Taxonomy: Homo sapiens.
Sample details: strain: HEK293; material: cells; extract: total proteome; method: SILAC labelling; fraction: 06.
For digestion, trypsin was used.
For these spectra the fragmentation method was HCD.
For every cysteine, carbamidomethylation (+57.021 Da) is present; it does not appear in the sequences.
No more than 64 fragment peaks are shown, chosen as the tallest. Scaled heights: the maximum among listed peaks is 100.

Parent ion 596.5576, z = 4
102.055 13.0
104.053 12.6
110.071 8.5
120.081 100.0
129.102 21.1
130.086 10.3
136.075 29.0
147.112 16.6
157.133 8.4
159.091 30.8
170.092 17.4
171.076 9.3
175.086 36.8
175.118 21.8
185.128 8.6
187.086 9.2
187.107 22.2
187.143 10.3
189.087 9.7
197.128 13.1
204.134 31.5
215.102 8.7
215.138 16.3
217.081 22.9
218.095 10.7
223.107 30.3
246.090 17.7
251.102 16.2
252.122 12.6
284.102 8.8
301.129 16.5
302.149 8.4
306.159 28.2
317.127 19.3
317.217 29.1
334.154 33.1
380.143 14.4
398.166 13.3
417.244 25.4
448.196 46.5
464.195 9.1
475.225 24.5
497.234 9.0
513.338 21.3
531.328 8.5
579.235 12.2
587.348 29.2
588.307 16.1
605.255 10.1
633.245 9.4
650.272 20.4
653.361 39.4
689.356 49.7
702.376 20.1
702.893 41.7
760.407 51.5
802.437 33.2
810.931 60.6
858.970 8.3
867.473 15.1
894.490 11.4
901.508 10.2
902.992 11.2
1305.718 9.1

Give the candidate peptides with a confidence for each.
{"FWNMALTDVDETYRKPVLGK": "almost certain, 99%"}

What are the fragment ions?
| m/z | ion |
|---|---|
| 147.112 | y1 |
| 204.134 | y2 |
| 317.217 | y3 |
| 513.338 | y5 |
| 531.328 | y9++ |
| 1305.718 | y11 |
| 653.361 | y11++ |
| 702.893 | y12++ |
| 760.407 | y13++ |
| 810.931 | y14++ |
| 867.473 | y15++ |
| 902.992 | y16++ |
| 334.154 | b2 |
| 448.196 | b3 |
| 579.235 | b4 |
| 650.272 | b5 |
| 129.102 | y1-H2O |
| 130.086 | y1-NH3 |
| 187.107 | y2-NH3 |
| 633.245 | b5-NH3 |
| 306.159 | a2 |
| 157.133 | internal AL-CO |
| 185.128 | internal AL |
| 187.143 | internal LT-CO |
| 189.087 | internal TD-CO |
| 197.128 | internal PV |
| 215.102 | internal DV |
| 215.138 | internal LT |
| 217.081 | internal TD |
| 218.095 | internal NM-CO |
| 246.090 | internal NM |
| 301.129 | internal WN |
| 317.127 | internal NMA |
| 102.055 | immonium E |
| 104.053 | immonium M |
| 120.081 | immonium F |
| 136.075 | immonium Y |
| 159.091 | immonium W |